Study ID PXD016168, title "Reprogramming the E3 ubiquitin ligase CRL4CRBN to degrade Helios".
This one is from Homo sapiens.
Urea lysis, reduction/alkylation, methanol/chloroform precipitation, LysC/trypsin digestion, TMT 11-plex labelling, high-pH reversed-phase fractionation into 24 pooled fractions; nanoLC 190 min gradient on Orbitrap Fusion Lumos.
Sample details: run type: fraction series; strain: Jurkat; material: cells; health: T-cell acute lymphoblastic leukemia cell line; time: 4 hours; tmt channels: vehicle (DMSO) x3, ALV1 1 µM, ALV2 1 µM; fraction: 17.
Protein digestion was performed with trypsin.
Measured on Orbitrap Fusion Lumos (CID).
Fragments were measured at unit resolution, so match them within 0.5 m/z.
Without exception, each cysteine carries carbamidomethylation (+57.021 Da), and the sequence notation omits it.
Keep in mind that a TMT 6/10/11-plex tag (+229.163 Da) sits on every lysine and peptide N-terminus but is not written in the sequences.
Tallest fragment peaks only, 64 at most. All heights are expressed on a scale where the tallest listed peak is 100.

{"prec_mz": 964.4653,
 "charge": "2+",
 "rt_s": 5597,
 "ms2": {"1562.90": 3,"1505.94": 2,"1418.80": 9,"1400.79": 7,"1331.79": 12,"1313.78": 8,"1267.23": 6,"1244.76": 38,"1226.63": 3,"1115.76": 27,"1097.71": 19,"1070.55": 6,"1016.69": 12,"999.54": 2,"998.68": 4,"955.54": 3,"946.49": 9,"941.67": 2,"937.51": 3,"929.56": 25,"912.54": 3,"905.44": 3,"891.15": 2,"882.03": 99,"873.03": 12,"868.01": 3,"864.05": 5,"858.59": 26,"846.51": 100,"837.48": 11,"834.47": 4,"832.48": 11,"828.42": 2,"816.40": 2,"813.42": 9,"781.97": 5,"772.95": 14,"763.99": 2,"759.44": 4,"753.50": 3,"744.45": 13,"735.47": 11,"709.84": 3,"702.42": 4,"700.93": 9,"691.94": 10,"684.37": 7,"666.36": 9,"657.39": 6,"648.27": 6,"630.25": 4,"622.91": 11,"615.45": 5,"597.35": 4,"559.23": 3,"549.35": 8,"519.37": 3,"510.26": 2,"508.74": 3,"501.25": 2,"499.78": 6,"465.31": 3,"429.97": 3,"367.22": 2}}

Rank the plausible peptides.
#1 HTFSGVASVESSSGEAF (confidence 99%)

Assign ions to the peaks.
b1	367.22
y5	510.26
b3	615.45
b10++	622.91
y7-H2O	666.36
b12-H2O++	700.93
b4	702.42
b13-H2O++	744.45
b5	759.44
y8	813.42
b15-H2O++	837.48
b15++	846.51
b6	858.59
b16-H2O++	873.03
b16++	882.03
y9	912.54
b7	929.56
p-H2O++	955.54
b8-H2O	998.68
b8	1016.69
y11	1070.55
b9-H2O	1097.71
b9	1115.76
y13	1226.63
b10	1244.76
y14 or b11-H2O	1313.78
b11	1331.79
b12-H2O	1400.79
b12	1418.80
b13	1505.94
b14	1562.90

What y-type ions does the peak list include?
y5, y8, y9, y11 and y13.

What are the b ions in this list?
b1, b3, b4, b5, b6, b7, b8, b9, b10, b11, b12, b13, b14, b15 and b16.

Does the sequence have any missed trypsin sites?
No, none.